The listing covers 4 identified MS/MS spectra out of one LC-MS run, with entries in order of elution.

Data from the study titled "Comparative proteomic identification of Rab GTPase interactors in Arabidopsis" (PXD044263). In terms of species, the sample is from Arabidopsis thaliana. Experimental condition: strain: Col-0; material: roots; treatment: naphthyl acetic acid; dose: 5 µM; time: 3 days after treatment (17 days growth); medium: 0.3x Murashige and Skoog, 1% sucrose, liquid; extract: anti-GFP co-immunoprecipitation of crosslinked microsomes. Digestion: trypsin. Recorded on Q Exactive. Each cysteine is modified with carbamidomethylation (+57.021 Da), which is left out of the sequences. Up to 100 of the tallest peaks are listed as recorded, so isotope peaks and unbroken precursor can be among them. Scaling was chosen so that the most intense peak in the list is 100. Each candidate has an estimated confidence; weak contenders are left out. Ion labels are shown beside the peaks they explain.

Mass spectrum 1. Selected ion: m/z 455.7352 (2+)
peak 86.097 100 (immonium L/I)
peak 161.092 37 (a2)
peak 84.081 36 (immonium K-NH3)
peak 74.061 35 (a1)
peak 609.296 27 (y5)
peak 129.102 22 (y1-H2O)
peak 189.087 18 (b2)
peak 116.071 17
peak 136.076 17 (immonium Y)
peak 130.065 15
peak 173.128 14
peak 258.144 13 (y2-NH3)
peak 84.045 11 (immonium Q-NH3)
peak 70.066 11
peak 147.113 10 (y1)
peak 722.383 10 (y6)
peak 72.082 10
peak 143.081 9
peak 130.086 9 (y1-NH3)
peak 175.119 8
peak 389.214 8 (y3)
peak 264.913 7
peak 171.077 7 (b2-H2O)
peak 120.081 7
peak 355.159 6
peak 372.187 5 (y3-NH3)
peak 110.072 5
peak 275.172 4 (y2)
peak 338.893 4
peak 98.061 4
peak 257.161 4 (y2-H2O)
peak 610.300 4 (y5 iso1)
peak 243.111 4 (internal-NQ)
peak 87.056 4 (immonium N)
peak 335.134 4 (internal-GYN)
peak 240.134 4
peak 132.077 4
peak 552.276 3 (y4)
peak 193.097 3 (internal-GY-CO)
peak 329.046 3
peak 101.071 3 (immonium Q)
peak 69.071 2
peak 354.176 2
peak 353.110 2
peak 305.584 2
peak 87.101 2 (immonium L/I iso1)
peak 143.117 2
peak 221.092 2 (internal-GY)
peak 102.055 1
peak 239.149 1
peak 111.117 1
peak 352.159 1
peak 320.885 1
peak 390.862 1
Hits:
1) TSLGYNQK	99%
Intensity explained: 73%; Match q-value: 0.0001

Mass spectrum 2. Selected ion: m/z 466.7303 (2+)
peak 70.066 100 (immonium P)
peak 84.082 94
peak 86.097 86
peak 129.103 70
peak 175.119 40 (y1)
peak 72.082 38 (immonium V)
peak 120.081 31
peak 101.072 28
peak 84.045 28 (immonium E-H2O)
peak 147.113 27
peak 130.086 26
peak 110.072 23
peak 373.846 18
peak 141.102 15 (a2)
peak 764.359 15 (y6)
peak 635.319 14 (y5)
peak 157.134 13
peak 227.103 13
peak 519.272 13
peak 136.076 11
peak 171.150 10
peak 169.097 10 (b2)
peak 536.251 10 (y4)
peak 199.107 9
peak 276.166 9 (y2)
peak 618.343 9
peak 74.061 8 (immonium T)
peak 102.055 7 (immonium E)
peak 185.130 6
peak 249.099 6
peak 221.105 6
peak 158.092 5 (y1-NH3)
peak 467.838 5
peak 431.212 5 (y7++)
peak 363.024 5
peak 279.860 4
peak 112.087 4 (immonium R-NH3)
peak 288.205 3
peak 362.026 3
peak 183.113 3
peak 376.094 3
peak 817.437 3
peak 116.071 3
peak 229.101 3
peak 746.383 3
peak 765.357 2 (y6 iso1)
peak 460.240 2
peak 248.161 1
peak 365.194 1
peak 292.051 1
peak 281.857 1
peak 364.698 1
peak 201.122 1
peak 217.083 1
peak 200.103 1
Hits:
1) APEVMETR	99%
Intensity explained: 36%; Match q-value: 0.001

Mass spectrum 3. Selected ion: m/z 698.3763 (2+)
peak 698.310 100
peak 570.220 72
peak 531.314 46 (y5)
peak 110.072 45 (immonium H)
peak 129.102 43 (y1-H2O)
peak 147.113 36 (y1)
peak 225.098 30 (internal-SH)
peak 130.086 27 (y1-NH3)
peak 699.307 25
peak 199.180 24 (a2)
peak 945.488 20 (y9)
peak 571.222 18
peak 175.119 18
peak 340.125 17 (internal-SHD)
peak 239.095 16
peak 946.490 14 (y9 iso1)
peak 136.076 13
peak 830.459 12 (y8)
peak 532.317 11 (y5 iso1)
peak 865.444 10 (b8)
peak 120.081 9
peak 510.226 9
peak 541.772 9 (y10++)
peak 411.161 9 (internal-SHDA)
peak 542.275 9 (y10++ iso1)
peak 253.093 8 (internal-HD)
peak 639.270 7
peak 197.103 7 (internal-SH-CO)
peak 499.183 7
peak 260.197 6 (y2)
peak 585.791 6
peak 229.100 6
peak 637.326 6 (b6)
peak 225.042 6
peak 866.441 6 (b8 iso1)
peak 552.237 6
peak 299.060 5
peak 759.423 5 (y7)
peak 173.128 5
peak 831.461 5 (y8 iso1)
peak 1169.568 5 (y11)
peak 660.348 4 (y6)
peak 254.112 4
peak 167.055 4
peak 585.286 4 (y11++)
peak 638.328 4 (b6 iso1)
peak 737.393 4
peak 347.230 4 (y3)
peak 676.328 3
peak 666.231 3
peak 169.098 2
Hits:
1) LISHDAVEPSSLK	99%
Intensity explained: 55%; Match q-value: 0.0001

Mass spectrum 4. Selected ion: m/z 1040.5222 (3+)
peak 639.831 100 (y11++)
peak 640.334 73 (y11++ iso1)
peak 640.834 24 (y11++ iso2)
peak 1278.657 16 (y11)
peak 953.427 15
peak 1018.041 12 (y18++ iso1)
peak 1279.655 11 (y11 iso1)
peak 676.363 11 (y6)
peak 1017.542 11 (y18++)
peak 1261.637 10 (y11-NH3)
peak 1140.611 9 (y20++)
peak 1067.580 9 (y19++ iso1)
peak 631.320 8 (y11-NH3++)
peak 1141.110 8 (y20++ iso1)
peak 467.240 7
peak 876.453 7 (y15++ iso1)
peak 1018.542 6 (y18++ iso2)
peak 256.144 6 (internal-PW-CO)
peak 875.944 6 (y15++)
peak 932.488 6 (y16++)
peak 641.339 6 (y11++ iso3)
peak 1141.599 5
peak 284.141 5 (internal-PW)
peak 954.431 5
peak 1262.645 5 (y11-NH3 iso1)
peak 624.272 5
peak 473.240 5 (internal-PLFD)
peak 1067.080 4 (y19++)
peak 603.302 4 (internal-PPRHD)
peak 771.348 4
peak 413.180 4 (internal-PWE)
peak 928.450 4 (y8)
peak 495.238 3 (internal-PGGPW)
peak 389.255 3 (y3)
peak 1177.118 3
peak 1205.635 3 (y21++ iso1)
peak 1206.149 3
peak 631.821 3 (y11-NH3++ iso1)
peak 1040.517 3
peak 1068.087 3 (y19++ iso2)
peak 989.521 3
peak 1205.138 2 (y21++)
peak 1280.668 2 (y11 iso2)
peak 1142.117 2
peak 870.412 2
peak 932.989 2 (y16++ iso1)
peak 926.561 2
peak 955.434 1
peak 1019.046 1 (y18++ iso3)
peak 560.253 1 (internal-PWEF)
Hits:
1) ESPGGPWEFVGLLPLFDPPRHDSAETIR	90%
Intensity explained: 87%; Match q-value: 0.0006